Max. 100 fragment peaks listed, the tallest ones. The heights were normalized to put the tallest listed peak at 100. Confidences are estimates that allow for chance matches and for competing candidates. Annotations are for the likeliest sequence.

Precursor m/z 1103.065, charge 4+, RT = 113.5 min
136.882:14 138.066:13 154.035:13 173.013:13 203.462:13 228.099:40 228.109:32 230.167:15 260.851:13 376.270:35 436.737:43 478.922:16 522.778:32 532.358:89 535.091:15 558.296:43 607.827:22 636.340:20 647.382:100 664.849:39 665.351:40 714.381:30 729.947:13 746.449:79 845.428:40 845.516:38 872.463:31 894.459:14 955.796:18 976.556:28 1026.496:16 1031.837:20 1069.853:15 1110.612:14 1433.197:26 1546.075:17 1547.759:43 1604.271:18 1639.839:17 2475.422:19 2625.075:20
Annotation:
y1+ 376.270
y3+ 532.358
y4+ 647.382
y5+ 746.449
y6+ 845.516
y7+ 976.556
b7+ 872.463
b7++ 436.737
b9++ 522.778
b10++ 558.296
b11++ 607.827
b12++ 636.340
b13++ 664.849
b14++ 714.381
b16++ 845.428
b27++ 1433.197
b27+++ 955.796
b29+++ 1031.837
cleaved tag 230.167
b13++ isotope 665.351
ID: [+229.1629]-RGTGGVDTAAVGGVFDVSNADRLGFSEVELVQMVVDGVK[+229.1629]
Match confidence: 90%
Close rivals: n/a
Matched intensity: 67% | Bond coverage: 16 of 38 | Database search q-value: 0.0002

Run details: Source species: Mus musculus. Peptides were generated by digestion with trypsin. Data were collected with HCD fragmentation on Orbitrap Exploris 240.